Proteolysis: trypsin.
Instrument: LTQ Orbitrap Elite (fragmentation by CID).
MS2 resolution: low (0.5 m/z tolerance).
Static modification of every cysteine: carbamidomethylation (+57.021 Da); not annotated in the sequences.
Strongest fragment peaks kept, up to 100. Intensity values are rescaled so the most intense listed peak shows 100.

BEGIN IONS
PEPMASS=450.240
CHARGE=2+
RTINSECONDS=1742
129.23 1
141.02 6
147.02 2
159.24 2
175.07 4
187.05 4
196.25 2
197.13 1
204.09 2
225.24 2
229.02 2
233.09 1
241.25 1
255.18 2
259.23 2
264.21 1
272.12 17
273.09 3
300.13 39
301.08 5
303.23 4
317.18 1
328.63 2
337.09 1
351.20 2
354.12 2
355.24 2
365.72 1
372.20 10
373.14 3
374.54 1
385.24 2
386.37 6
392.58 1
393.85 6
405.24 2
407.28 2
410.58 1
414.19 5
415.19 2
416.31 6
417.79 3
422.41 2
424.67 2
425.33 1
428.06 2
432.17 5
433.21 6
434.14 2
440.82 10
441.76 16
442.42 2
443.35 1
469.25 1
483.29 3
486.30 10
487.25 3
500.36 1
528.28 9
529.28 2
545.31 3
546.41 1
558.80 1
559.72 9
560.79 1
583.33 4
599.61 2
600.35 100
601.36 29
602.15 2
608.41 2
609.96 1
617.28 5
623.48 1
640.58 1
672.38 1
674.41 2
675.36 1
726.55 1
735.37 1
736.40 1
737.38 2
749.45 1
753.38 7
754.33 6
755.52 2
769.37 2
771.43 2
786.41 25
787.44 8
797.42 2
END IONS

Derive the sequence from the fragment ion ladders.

For the precursor at m/z 450.240 in charge state 2+, the neutral mass is 898.465 Da.

Take water plus a proton (19.018) as the start and read the y series from the C-terminus:
y ion 372.20: +353.18 = a gap of unknown composition
y ion 486.30: +114.10 = N
y ion 600.35: +114.05 = N
y ion 786.41: +186.06 = W
From the final y ion to the whole peptide (MH+): 113.06 = L/I

b ions, from the N-terminus, starting at a proton (1.007):
b2 300.13: +299.12 = a gap consistent with L/I + W
b3 414.19: +114.06 = N
b4 528.28: +114.09 = N
b6 753.38: +225.10 = a gap consistent with K/Q + P
From the end of the b ladder to the whole peptide (MH+, less water): 128.08 = K/Q

Reading, N- to C-terminus: LWNN<gap 225.10>(K/Q) (unresolved stretches are given as masses). Leu and Ile weigh the same, so both are written L.

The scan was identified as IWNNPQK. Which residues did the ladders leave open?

225.10: PQ, 225.111 by calculation
Total: 898.466 Da calculated, 898.465 Da from the precursor.

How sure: 98%
Peak assignments: 272.12 a2, 300.13 b2, 372.20 y3, 373.14 y3 13C, 386.37 a3, 393.85 y6 2+, 414.19 b3, 486.30 y4, 487.25 y4 13C, 528.28 b4, 529.28 b4 13C, 583.33 y5-NH3, 600.35 y5, 601.36 y5 13C, 753.38 b6, 786.41 y6, 787.44 y6 13C